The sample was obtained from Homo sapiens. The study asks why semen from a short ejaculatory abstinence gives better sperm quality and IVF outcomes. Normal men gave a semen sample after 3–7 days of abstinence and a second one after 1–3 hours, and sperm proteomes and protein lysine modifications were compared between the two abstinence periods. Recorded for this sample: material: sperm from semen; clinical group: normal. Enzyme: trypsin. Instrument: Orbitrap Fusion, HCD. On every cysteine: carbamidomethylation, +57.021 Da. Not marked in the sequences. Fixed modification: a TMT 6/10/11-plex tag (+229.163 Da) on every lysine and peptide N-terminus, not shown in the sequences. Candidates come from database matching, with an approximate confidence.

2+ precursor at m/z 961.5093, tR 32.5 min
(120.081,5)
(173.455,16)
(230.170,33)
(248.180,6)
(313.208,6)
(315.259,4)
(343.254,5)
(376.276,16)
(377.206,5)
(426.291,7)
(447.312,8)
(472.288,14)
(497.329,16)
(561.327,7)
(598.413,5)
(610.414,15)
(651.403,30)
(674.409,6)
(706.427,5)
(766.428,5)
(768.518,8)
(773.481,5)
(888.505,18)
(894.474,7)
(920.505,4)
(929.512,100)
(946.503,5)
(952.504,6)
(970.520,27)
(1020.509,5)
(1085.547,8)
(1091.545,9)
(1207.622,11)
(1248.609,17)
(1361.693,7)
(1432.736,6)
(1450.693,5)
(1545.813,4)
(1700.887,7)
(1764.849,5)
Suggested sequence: M(+15.99)LAIYDGFDGFAK
Confidence: high
PTMs: oxidation on M1
Precursor mass error: -1.1 ppm
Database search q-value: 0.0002
Protein match: ATP-dependent 6-phosphofructokinase, platelet type (PFKP, Q01813)
Location: 443-455
Neutral mass: 1921.004 Da
Peak identities: 120.081 [F immonium], 230.170 [whole tag], 376.276 [y1], 377.206 [b1], 426.291 [b2-CH4SO], 447.312 [y2], 497.329 [b3-CH4SO], 561.327 [b3], 610.414 [b4-CH4SO], 651.403 [y4], 674.409 [b4], 766.428 [y5], 773.481 [b5-CH4SO], 888.505 [b6-CH4SO], 929.512 [precursor-CH4SO^2], 952.504 [b6], 970.520 [y7], 1085.547 [y8], 1207.622 [b9-CH4SO], 1248.609 [y9], 1361.693 [y10], 1432.736 [y11], 1545.813 [y12]